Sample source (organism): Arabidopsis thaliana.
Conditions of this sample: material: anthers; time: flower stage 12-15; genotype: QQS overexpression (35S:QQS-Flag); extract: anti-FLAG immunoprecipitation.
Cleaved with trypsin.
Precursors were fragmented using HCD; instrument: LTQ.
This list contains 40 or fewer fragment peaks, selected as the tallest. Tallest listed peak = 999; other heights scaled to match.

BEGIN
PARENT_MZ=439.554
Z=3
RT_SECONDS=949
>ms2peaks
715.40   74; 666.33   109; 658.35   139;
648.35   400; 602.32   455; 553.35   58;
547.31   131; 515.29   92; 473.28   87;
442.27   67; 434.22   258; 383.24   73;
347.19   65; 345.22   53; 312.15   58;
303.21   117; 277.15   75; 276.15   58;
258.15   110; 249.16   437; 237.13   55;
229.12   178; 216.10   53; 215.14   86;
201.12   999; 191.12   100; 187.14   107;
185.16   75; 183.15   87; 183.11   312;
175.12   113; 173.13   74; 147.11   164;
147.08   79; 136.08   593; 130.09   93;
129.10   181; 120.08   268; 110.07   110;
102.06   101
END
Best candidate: EVNEEYAVHVK [0.90]
Formula: C58H89N15O20
Calculated monoisotopic mass: 1315.6408 Da
Matched intensity: 38%
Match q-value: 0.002
Precursor neutral mass: 1315.640 Da
Peak assignments: 147.11 y1, 383.24 y3, 553.35 y5, 229.12 b2, 129.10 y1-H2O, 130.09 y1-NH3, 102.06 a1, 201.12 a2, 110.07 immonium H, 136.08 immonium Y